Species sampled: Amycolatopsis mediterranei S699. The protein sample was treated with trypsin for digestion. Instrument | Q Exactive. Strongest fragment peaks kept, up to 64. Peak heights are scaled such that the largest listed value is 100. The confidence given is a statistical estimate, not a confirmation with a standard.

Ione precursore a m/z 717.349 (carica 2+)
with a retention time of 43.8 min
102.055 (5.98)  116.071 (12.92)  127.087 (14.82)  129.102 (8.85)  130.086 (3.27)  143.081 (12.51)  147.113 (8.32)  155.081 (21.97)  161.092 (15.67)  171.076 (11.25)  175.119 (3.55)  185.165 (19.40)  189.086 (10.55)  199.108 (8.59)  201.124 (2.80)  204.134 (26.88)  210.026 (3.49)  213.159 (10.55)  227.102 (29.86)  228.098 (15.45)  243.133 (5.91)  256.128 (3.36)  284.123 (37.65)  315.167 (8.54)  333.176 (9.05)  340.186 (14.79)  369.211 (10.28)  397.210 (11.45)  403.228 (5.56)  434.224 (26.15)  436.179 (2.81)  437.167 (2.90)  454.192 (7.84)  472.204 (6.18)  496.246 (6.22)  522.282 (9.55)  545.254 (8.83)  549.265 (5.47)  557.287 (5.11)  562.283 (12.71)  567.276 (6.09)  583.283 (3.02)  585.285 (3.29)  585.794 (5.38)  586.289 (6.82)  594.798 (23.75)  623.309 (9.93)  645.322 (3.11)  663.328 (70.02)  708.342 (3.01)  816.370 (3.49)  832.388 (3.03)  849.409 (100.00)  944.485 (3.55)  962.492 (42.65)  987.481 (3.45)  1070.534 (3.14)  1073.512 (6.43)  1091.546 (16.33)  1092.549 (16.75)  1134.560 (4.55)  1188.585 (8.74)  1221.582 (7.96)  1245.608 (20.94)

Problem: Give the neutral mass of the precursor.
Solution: Mass (neutral) 1432.683 Da, computed as (m/z − 1.00728) × 2.

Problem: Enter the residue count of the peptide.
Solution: It contains 13 residues.

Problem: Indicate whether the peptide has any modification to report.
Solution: The answer is no.

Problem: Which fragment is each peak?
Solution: y1 147.113, y2 204.134, y3 333.176, y4 434.224, y5 562.283, y6 663.328, y7 849.409, y8 962.492, y10 1188.585, y10(2+) 594.798, y11 1245.608, y11(2+) 623.309, b2 189.086, b5 472.204, b6 585.285, y1-H2O 129.102, y1-NH3 130.086, y3-H2O 315.167, y5-NH3 545.254, y6-H2O 645.322, y7-NH3 832.388, y8-H2O 944.485, y10-H2O(2+) 585.794, y10-NH3(2+) 586.289, b2-H2O 171.076, b3-H2O 228.098, b5-H2O 454.192, b6-H2O 567.276, a2 161.092, parent-H2O(2+) 708.342, int. GP-CO 127.087, int. GP 155.081, int. PE-CO 199.108, int. PE 227.102, int. EL 243.133, int. TGP 256.128, int. GPE 284.123, int. PEL 340.186, int. GPEL 397.210, E immonium 102.055

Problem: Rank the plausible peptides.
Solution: STGPELWTQTEGK
Conf.: 99%
Not ruled out: -

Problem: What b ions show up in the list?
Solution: b2, b5 and b6.

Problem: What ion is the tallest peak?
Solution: m/z 849.409 is identified as y7, representing the last 7 residues (WTQTEGK), charge 1+.

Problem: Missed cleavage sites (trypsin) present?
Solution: There are none.

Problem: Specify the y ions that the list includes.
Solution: y1, y2, y3, y4, y5, y6, y7, y8, y10 and y11.